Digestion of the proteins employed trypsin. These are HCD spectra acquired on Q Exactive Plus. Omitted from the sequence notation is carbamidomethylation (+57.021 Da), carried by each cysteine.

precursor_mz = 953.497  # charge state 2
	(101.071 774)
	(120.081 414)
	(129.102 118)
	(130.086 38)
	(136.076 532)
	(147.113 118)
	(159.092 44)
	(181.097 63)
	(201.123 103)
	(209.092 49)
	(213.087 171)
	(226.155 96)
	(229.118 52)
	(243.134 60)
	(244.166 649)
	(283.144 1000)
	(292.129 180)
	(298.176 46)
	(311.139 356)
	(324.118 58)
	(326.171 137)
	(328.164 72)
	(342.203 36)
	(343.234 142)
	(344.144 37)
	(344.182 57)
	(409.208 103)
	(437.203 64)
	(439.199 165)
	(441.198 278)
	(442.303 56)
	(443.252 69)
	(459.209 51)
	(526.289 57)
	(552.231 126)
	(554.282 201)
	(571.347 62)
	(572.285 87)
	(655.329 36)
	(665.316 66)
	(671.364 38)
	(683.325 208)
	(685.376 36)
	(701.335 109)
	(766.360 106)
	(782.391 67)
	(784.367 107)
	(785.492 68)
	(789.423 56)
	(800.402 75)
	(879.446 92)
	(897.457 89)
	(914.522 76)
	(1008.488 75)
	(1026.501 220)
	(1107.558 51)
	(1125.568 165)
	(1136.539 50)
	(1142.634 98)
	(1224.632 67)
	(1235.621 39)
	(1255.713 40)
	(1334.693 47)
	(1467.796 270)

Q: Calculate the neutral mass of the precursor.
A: By the relation M = (m/z − 1.00728) × 2, M is 1904.979 Da.

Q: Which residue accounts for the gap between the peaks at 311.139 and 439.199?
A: The peaks are 128.060 apart, matching glutamine (Q) with residue mass 128.059.

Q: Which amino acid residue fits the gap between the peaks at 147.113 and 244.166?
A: The spacing of 97.053 matches proline (P), whose residue mass is 97.053.

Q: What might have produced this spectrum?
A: {"FYQPDIDLETLEVVPK": "99%"}

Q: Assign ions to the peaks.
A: 283.144 a2, 101.071 Imm-Q, 244.166 y2, 136.076 Imm-Y, 120.081 Imm-F, 311.139 b2, 441.198 internal PDID, 1467.796 y13, 683.325 internal PDIDLE, 554.282 internal PDIDL, 292.129 internal YQ, 213.087 internal PD, 439.199 b3, 343.234 y3, 326.171 internal PDI, 129.102 y1-H2O, 147.113 y1, 201.123 internal DI-CO, 1142.634 y10, 226.155 y2-H2O, 914.522 y8, 443.252 internal TLEV, 571.347 y5, 243.134 internal LE, 344.182 internal LET, 442.303 y4, 789.423 y14-H2O 2+, 229.118 internal DI, 459.209 internal DLET, 1255.713 y11, 130.086 y1-NH3, 344.144 internal DID, 342.203 internal IDL